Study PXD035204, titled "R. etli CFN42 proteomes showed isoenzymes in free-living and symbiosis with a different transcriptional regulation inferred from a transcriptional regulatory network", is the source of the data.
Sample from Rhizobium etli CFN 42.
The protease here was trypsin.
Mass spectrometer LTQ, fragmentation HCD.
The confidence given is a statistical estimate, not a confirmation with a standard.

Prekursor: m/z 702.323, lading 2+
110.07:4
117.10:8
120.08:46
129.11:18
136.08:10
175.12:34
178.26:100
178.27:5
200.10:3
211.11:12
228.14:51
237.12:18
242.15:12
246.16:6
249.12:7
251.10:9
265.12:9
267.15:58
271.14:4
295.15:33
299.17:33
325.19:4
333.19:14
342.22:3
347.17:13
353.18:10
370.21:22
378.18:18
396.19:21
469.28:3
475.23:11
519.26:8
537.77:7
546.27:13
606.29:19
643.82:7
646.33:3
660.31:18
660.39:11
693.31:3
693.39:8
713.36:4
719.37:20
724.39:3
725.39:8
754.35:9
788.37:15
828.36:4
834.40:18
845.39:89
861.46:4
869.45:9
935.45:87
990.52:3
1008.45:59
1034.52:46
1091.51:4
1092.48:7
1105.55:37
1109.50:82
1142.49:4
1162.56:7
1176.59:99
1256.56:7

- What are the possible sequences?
  FFTYGQNAQGDR - 99%

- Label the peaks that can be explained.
  120.08 -> imm. F, 136.08 -> imm. Y, 175.12 -> y1, 200.10 -> int AQ, 237.12 -> int TY-CO, 249.12 -> int FT, 265.12 -> int TY, 267.15 -> a2, 295.15 -> b2, 347.17 -> y3, 378.18 -> b3-H2O, 396.19 -> b3, 475.23 -> y4, 546.27 -> y5, 660.31 -> y6, 693.31 -> prec-H2O++, 788.37 -> y7, 828.36 -> y8-NH3, 845.39 -> y8, 1008.45 -> y9, 1092.48 -> y10-NH3, 1109.50 -> y10, 1256.56 -> y11

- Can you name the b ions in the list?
  b2 and b3.

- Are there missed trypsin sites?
  No site was missed.

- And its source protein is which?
  DNA 3'-5' helicase (uvrD1, Q2KCP5), residues 623 to 634.

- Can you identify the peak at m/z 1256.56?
  m/z 1256.56 is assigned as y11, that is, the last 11 residues (FTYGQNAQGDR), charge 1+.